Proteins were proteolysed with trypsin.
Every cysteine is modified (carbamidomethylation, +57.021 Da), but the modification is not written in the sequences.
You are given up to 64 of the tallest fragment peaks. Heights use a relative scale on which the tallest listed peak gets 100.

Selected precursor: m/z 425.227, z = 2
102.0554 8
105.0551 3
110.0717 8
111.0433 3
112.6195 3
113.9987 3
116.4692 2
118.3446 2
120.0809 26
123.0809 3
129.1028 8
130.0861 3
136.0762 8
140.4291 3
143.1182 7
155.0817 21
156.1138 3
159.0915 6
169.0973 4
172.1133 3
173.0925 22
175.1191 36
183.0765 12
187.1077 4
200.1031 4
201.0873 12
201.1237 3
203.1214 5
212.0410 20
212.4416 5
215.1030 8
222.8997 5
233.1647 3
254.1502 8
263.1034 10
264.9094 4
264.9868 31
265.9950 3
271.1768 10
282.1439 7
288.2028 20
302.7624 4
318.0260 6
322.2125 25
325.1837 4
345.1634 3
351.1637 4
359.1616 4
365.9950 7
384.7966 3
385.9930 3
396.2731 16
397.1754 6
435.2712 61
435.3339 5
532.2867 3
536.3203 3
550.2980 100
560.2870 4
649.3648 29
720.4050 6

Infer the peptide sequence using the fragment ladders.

The precursor has m/z 425.227 and charge 2+, which gives a neutral mass of 848.439 Da.

y series, read from the C-terminus, starting from water plus a proton (19.018):
y1 175.1191: +156.1013 = R
y2 288.2028: +113.0837 = L/I
y3 435.2712: +147.0684 = F
y4 550.2980: +115.0268 = D
y5 649.3648: +99.0668 = V
y6 720.4050: +71.0402 = A
Going from the last y ion to the whole peptide (MH+): 129.04 = E

The peptide comes out as EAVDFLR, calculated mass 848.439 Da. These steps cannot tell L from I.

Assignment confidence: high, 99%
Fragment annotation:
- a1, 102.0554
- immonium F, 120.0809
- a2, 173.0925
- y1, 175.1191
- b2-18, 183.0765
- internal-VD-28, 187.1077
- b2, 201.0873
- internal-VD, 215.1030
- internal-DF, 263.1034
- y2-17, 271.1768
- b3-18, 282.1439
- y2, 288.2028
- y5^2+, 325.1837
- b4-18, 397.1754
- y3, 435.2712
- y4-18, 532.2867
- y4, 550.2980
- y5, 649.3648
- y6, 720.4050